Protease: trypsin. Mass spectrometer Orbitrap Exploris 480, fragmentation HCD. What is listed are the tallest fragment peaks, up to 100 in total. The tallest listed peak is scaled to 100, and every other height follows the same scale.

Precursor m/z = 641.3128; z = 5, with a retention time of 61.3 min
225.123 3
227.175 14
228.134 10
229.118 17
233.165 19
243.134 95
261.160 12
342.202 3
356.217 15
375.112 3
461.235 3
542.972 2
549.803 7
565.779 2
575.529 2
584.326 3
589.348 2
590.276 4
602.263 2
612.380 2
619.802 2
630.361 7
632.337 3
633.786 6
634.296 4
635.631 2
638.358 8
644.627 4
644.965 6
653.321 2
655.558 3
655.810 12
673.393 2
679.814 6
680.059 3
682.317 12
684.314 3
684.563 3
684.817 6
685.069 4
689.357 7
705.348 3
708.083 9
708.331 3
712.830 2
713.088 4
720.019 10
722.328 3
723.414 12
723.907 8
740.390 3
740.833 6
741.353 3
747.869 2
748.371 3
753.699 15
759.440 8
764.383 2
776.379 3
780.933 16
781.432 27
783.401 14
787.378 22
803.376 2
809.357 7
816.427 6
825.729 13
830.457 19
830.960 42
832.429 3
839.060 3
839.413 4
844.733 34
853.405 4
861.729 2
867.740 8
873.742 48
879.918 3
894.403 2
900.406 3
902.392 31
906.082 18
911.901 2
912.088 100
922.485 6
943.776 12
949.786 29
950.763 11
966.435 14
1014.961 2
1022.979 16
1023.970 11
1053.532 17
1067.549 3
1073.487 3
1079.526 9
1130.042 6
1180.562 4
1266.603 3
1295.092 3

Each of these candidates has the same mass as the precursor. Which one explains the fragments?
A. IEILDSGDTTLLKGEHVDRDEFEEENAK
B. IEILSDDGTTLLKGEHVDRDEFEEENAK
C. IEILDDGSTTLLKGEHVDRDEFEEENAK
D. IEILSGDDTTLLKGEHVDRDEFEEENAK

Option A: IEILDSGDTTLLKGEHVDRDEFEEENAK. Matched b and y fragment ions: 25 for A, 22 for B, 22 for C and 21 for D.

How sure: 99%
Fragment matches: y4+ 461.235, y5+ 590.276, y10++ 633.786, y12++ 740.833, y13++ 809.357, y15++ 902.392, y16++ 966.435, y16+++ 644.627, y17++ 1022.979, y17+++ 682.317, y18++ 1079.526, y18+++ 720.019, y19++ 1130.042, y19+++ 753.699, y20++ 1180.562, y20+++ 787.378, y21+++ 825.729, y22++ 1266.603, y22+++ 844.733, y23+++ 873.742, y24+++ 912.088, y25+++ 949.786, b2+ 243.134, b3+ 356.217, b5+ 584.326, b2-H2O+ 225.123, internal-IL 227.175, internal-LD 229.118, internal-ILD 342.202, internal-DSGD 375.112, y16+++ iso1 644.965